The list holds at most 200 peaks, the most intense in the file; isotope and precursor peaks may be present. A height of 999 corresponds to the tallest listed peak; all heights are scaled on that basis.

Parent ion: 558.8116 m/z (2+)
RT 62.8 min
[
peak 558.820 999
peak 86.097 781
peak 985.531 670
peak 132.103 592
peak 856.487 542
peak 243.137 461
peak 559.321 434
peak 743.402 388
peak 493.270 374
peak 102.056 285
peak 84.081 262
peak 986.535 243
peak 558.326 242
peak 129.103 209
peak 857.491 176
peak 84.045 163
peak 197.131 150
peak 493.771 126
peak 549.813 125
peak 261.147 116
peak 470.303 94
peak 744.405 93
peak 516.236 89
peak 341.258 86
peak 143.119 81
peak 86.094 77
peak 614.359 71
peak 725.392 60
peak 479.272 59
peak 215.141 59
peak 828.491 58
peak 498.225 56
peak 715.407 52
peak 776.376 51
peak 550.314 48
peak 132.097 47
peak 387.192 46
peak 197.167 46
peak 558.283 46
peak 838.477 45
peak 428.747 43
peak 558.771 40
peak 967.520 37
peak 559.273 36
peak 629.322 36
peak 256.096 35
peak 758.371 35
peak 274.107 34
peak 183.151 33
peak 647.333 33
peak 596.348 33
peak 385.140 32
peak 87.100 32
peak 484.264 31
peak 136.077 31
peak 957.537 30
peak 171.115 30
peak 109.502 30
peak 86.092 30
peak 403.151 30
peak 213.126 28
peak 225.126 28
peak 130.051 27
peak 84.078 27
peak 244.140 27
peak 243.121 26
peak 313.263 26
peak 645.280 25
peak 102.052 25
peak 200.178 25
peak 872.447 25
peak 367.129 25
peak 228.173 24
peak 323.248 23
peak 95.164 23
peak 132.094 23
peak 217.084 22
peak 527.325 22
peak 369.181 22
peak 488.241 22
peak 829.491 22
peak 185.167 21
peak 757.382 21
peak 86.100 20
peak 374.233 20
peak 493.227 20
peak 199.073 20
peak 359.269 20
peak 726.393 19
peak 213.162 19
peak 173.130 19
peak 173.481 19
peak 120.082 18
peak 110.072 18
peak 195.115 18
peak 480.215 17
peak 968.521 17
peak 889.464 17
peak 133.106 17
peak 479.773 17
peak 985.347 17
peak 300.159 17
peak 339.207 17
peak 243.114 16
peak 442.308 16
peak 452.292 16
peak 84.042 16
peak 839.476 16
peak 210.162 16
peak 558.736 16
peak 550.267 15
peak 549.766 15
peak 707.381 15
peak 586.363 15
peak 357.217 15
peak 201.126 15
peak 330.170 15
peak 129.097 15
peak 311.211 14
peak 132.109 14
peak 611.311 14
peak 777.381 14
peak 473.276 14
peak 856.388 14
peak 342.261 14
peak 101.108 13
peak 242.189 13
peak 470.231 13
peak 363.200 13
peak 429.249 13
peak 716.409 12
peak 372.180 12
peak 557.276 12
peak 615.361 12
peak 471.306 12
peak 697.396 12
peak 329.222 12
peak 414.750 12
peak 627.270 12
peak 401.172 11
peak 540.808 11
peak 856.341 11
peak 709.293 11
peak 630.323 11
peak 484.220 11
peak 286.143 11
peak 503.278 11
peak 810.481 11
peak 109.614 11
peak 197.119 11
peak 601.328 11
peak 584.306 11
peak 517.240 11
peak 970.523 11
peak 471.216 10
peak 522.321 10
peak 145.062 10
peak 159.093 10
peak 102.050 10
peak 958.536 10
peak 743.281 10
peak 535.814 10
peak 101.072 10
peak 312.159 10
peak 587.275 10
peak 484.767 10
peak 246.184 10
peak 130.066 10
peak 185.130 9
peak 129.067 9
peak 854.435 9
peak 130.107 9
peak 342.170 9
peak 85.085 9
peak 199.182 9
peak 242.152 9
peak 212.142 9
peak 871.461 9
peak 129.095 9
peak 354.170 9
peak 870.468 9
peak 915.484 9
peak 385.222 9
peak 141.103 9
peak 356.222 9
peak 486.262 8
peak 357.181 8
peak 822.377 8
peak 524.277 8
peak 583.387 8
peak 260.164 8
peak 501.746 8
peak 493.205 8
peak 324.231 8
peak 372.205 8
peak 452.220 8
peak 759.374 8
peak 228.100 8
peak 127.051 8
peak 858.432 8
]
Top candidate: KVLEGSELEL (very strong, 99%)
PTMs: none; Molecular formula: C49H85N11O18; Precursor error: +1.1 ppm; Backbone bonds with an ion: 8 of 9; Order not fixed by the main ion series: K1-V2
Interpreted peaks: 84.045 = imm. E-H2O, 84.081 = imm. K-NH3, 85.085 = imm. K-NH3 iso1, 86.097 = imm. L/I, 87.100 = imm. L/I iso1, 101.108 = a1, 102.056 = imm. E, 127.051 = internal-GS-H2O, 132.103 = y1, 133.106 = y1 iso1, 145.062 = internal-GS, 185.167 = internal-VL-CO, 199.073 = internal-SE-H2O, 200.178 = a2, 210.162 = b2-H2O, 213.162 = internal-VL, 217.084 = internal-SE, 228.173 = b2, 243.137 = y2-H2O, 244.140 = y2-H2O iso1, 256.096 = internal-EGS-H2O, 261.147 = y2, 274.107 = internal-EGS, 300.159 = internal-LEG, 312.159 = internal-SEL-H2O, 313.263 = a3, 323.248 = b3-H2O, 324.231 = b3-NH3, 330.170 = internal-SEL, 341.258 = b3, 342.261 = b3 iso1, 354.170 = internal-ELE-H2O, 356.222 = y3-H2O, 363.200 = b7-H2O^2+, 372.180 = internal-ELE, 372.205 = b7^2+, 374.233 = y3, 387.192 = internal-LEGS, 403.151 = internal-EGSE, 428.747 = b8^2+, 429.249 = b8^2+ iso1, 442.308 = a4, 452.292 = b4-H2O, 470.303 = b4, 471.306 = b4 iso1, 484.264 = b9-H2O^2+, 484.767 = b9-H2O^2+ iso1, 493.270 = b9^2+, 493.771 = b9^2+ iso1, 503.278 = y4, 527.325 = b5, 549.813 = precursor-H2O^2+, 550.314 = precursor-H2O^2+ iso1, 558.820 = precursor^2+, 559.321 = precursor^2+ iso1, 586.363 = a6, 596.348 = b6-H2O, 614.359 = b6, 615.361 = b6 iso1, 629.322 = y6-H2O, 630.323 = y6-H2O iso1, 647.333 = y6, 715.407 = a7, 716.409 = a7 iso1, 725.392 = b7-H2O, 726.393 = b7-H2O iso1, 743.402 = b7, 744.405 = b7 iso1, 758.371 = y7-H2O, 759.374 = y7-H2O iso1, 776.376 = y7, 777.381 = y7 iso1, 828.491 = a8, 829.491 = a8 iso1, 838.477 = b8-H2O, 839.476 = b8-H2O iso1, 856.487 = b8, 857.491 = b8 iso1, 889.464 = y8, 957.537 = a9, 958.536 = a9 iso1, 967.520 = b9-H2O, 968.521 = b9-H2O iso1, 970.523 = y9-H2O, 985.531 = b9, 986.535 = b9 iso1
Likely co-fragmented peptide: GLDDIKDLKV (2+, m/z 558.32): 171.115 = b2, 246.184 = y2, 286.143 = b3, 359.269 = y3, 401.172 = b4, 757.382 = b7, 870.468 = b8

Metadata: Taxon: Homo sapiens. Recorded for this sample: run type: fraction series; strain: SK-N-MC expressing HLA-A*02:01; material: cells; health: Ewing sarcoma; treatment: interferon gamma; dose: 100 IU/mL; time: 24 h; extract: HLA class I peptides (bb7.2 immunoprecipitation); fraction: 1. No protease was used to prepare these peptides. Measured on Orbitrap Fusion (HCD).